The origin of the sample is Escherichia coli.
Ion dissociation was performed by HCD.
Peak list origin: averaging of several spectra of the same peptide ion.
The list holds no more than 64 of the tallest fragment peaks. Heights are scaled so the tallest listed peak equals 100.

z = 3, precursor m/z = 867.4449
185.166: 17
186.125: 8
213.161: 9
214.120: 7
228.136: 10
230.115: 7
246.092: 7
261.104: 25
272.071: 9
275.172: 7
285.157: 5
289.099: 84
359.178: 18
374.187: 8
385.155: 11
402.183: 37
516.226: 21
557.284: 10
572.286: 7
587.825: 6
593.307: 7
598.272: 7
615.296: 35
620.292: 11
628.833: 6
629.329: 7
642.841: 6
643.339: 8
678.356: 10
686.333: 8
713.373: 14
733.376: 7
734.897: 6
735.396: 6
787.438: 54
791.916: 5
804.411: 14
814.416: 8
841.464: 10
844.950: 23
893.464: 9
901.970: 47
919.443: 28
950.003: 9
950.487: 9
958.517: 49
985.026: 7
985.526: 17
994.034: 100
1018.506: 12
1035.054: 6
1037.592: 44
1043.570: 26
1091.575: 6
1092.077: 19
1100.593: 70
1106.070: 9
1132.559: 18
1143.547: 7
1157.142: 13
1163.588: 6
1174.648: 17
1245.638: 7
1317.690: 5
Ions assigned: 275.172 [y2], 620.292 [y5], 733.376 [y6], 804.411 [y7], 919.443 [y8], 1018.506 [y9], 1132.559 [y10], 1245.638 [y11], 213.161 [b2], 814.416 [b7], 642.841 [b12++], 678.356 [b13++], 734.897 [b14++], 791.916 [b15++], 841.464 [b16++], 1106.070 [b21++], 1163.588 [b22++], 185.166 [a2], 643.339 [b12++ isotope], 735.396 [b14++ isotope]
Peptide candidates:
* LVYEHTAKGDVAALNVDALTEN(+0.98)QK, 0.99
Share of listed intensity explained: 18%
Backbone bonds with an ion: 12 of 23
Source protein: Leucine--tRNA ligase (leuS, P07813)
Position in protein: 676-699
Species: Escherichia coli
Order not fixed by the main ion series: L1-V2, Y3-A7, K8-A12, T20-E21, Q23-K24